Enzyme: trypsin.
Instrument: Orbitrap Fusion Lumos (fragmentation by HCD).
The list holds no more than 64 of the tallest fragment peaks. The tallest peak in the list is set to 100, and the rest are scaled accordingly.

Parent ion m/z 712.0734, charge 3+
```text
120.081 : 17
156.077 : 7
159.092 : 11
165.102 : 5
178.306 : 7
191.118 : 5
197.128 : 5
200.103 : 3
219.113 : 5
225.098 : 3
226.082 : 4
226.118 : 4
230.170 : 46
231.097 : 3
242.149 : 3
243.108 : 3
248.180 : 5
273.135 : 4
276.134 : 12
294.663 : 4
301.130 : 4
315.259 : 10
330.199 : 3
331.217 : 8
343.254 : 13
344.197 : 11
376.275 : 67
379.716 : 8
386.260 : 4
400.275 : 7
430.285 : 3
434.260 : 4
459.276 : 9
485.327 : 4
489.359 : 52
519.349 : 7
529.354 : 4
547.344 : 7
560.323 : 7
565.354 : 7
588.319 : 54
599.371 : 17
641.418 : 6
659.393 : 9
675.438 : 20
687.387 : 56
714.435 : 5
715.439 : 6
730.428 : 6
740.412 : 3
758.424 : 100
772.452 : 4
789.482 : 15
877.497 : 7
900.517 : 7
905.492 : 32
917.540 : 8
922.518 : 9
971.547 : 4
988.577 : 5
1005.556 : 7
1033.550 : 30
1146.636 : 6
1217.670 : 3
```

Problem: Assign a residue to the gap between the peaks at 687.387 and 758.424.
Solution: The spacing comes out at 71.037. That corresponds to alanine (A), residue mass 71.037.

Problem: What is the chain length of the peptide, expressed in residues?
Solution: 14 amino acid residues.

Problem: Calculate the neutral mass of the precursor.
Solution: The expression (m/z − 1.00728) × 3 evaluates to 2133.198 Da.

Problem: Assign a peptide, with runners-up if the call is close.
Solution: (tmt)-TQEVAFQLAQNWIK(tmt)
ID confidence: 99%

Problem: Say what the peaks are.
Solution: Imm-F (120.081), Imm-W (159.092), AF-28 internal (191.118), AQ internal (200.103), AF internal (219.113), cleaved tag (230.170), QL internal (242.149), QN internal (243.108), NW-28 internal (273.135), FQ internal (276.134), NW internal (301.130), b1 (331.217), y1 (376.275), b2 (459.276), y2 (489.359), a3 (560.323), b3 (588.319), a4 (659.393), y3 (675.438), b4 (687.387), a5 (730.428), b5-18 (740.412), b5 (758.424), y4-17 (772.452), y4 (789.482), a6 (877.497), y5-17 (900.517), b6 (905.492), y5 (917.540), y6-17 (971.547), y6 (988.577), a7 (1005.556), b7 (1033.550), b8 (1146.636), b9 (1217.670)

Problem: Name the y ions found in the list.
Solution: y1, y2, y3, y4, y5 and y6.

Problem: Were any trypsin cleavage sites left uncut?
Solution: No site was missed.